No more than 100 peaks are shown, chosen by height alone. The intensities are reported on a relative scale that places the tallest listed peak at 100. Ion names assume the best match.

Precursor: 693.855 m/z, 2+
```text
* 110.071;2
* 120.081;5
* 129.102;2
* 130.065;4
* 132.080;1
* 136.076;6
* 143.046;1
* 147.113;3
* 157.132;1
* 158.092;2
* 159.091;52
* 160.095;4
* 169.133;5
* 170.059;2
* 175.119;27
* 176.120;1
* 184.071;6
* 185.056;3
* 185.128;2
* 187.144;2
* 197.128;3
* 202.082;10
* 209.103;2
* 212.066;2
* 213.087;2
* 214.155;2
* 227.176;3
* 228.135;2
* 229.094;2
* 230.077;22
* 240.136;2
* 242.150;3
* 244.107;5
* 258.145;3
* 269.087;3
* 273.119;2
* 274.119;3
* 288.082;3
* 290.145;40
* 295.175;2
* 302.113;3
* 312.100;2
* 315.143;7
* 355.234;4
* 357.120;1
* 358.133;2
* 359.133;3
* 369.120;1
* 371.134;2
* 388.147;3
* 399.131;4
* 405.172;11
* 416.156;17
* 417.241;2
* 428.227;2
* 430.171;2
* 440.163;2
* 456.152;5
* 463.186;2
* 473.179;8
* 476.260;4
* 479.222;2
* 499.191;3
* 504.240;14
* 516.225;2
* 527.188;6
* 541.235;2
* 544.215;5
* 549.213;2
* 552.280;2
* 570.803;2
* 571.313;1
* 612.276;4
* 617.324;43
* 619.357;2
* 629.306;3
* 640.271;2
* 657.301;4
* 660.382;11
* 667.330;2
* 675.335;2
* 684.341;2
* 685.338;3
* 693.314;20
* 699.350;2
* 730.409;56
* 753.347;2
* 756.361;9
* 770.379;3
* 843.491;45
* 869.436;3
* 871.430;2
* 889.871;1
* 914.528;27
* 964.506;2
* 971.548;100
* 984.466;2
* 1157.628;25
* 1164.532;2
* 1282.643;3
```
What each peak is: 175.12 [y(1)]; 290.15 [y(2)]; 405.17 [y(3)]; 504.24 [y(4)]; 617.32 [y(5)]; 730.41 [y(6)]; 843.49 [y(7)]; 914.53 [y(8)]; 971.55 [y(9)]; 1157.63 [y(10)]; 230.08 [b(2)]; 416.16 [b(3)]; 473.18 [b(4)]; 544.22 [b(5)]; 657.30 [b(6)]; 770.38 [b(7)]; 158.09 [y(1)-NH3]; 273.12 [y(2)-NH3]; 388.15 [y(3)-NH3]; 570.80 [y(10)-NH3^2]; 212.07 [b(2)-H2O]; 399.13 [b(3)-NH3]; 456.15 [b(4)-NH3]; 527.19 [b(5)-NH3]; 640.27 [b(6)-NH3]; 202.08 [a(2)]; 629.31 [a(6)]; 685.34 [prec-NH3^2]; 157.13 [internal-AL-CO]; 185.13 [internal-AL]; 227.18 [internal-LI]; 242.15 [internal-GAL]; 244.11 [internal-WG]; 274.12 [internal-DW-CO]; 302.11 [internal-DW]; 315.14 [internal-WGA]; 355.23 [internal-GALI]; 359.13 [internal-DWG]; 428.23 [internal-WGAL]; 430.17 [internal-DWGA]; 159.09 [immonium W]; 160.10 [immonium W iso1]; 176.12 [y(1) iso1]
Sequences that fit:
  NDWGALILVDDR: 0.99
Modifications: none
Formula: C61H95N17O20
Calculated mass: 1385.6939 Da
Explained intensity: 78%
Bonds covered: 10 of 11
Precursor neutral mass: 1385.695 Da

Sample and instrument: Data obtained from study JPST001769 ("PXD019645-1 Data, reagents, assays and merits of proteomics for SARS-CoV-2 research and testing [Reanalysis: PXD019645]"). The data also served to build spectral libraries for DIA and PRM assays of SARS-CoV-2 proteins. For digestion, trypsin was used. MS instrument: Orbitrap Fusion Lumos.